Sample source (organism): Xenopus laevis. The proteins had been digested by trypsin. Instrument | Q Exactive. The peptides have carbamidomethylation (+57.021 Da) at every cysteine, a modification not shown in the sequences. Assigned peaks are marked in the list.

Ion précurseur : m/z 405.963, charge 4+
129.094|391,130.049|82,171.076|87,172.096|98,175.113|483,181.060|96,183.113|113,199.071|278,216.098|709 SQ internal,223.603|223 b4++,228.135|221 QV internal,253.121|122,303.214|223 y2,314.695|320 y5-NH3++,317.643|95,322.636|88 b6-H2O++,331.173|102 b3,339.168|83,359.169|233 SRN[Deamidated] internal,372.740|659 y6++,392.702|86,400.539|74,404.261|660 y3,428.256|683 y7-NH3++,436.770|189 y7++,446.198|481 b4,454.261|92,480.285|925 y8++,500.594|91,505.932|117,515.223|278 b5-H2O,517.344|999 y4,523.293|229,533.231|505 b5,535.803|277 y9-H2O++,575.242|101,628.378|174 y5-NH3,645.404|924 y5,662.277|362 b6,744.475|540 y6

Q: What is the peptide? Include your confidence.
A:
- SSRN[Deamidated]SESQVQLTKR (prob. 0.98)

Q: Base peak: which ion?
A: It is y4 at m/z 517.344: the last 4 residues (LTKR), charge 1+.

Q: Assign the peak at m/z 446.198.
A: m/z 446.198 corresponds to b4, i.e. the first 4 residues (SSRN), charge 1+.

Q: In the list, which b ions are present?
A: b3, b4, b5 and b6.